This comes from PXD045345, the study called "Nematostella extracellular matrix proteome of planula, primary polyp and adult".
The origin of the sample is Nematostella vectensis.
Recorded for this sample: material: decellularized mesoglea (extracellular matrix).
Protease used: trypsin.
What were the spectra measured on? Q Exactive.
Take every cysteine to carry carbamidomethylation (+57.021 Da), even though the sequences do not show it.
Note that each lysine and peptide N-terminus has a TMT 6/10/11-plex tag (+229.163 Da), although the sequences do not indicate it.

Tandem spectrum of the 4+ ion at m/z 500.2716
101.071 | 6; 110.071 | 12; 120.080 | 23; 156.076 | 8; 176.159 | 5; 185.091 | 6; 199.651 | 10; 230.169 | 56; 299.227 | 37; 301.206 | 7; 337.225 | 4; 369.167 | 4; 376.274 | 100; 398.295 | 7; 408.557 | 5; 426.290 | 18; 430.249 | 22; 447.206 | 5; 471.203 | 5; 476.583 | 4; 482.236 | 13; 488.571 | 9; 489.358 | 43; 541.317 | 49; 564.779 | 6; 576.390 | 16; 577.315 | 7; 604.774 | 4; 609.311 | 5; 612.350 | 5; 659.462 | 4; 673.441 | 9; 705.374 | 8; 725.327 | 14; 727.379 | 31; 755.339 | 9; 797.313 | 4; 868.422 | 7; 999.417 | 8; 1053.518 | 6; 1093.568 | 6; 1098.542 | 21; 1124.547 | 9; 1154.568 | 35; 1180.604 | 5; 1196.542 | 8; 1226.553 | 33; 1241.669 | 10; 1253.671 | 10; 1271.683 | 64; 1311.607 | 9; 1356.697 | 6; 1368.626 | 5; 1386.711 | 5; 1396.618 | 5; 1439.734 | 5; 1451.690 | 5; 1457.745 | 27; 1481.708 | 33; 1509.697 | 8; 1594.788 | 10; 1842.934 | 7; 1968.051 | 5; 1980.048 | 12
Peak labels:
y1+ 376.274
y2+ 489.358
y3+ 576.390
y4+ 673.441
y4++ 337.225
y8+ 1093.568
y9+ 1180.604
b1+ 301.206
b2+ 430.249
b3+ 577.315
b4+ 705.374
b9+ 1226.553
b12+ 1509.697
a12+ 1481.708
Imm-Q 101.071
Imm-F 120.080
tag ion 230.169
Matches: {"AEFQISPADVPSLK plus a calcium ion in place of two protons (+37.947 Da), site not determined": 0.90}